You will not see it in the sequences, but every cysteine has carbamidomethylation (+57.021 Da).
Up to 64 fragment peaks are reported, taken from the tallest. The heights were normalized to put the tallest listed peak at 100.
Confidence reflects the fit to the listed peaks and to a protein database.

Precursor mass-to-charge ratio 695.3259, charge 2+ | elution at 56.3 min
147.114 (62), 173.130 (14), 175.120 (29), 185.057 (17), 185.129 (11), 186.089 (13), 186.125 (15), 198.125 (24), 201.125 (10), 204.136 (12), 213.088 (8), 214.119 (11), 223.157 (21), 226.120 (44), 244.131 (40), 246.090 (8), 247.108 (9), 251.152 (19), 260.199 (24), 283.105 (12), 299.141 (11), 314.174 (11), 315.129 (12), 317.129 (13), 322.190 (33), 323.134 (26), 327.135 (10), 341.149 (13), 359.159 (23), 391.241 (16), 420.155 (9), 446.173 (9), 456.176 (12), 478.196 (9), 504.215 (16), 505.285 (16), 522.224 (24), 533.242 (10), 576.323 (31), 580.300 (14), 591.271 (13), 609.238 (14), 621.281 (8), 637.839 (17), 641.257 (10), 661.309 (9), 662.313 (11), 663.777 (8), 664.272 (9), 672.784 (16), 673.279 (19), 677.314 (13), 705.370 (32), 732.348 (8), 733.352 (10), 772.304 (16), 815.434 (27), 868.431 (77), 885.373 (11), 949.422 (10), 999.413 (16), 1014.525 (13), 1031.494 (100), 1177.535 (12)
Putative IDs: {"DN(deam)KYYEANMIK": "98%"}
Calculated mass: 1388.6282 Da
Precursor mass error: +6.5 ppm
Matched intensity: 42%
Backbone bonds with an ion: 9 of 10
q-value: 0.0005
Observed mass: 1388.637 Da
Order taken from the database: D1-N2
Fragment matches:
y8: 1031.494
y7: 868.431
y1: 147.114
y6: 705.370
y5: 576.323
b4: 522.224
y2: 260.199
b3: 359.159
y4: 505.285
b4-H2O: 504.215
y3: 391.241
b8: 999.413
y9 2+: 580.300
b3-H2O: 341.149
internal ANM: 317.129
b7: 885.373
internal YEAN: 478.196
internal EANM: 446.173

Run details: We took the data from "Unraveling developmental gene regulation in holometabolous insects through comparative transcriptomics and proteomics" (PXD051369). In terms of species, the sample is from Bombyx mori. Experimental condition: material: whole animal; time: egg, freshly laid (white); stage: egg. Digestion: trypsin. Note that the data were acquired on Orbitrap Exploris 480 with HCD fragmentation.